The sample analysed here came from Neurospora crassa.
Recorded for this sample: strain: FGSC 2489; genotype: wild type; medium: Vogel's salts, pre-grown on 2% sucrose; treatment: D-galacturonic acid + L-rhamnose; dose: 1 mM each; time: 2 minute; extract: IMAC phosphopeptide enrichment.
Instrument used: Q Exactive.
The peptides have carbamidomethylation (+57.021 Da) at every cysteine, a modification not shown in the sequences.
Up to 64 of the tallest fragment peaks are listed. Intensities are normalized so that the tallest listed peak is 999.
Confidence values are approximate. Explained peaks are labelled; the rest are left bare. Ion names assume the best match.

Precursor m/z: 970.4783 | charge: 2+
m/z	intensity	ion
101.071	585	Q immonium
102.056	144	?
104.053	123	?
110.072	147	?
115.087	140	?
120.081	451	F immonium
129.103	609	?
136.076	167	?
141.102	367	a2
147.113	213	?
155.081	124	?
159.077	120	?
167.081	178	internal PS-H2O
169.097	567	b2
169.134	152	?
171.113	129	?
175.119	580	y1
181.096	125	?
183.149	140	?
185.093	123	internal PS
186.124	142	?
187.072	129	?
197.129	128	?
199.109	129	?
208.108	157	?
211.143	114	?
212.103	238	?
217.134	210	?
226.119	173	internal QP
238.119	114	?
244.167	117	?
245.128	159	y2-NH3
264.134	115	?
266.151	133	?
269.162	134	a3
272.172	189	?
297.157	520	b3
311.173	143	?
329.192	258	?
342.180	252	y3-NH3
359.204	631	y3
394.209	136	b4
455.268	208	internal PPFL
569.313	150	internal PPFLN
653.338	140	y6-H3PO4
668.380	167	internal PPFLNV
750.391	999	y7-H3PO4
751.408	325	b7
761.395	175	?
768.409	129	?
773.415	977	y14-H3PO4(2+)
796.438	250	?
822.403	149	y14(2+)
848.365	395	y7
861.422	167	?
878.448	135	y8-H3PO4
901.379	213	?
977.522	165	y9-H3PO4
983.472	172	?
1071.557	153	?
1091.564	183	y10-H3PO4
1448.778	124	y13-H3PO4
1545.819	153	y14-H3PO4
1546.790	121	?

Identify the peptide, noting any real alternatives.
* PAQPPFLNVQPPQS[Phospho]PSR | 0.99

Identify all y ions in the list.
y1, y3, y7 and y14.

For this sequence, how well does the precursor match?
Theoretical m/z = 970.4749, thus error = +3.5 ppm.

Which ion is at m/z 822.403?
At m/z 822.403: y14(2+), corresponding to the last 14 residues (PPFLNVQPPQSPSR), charge 2+.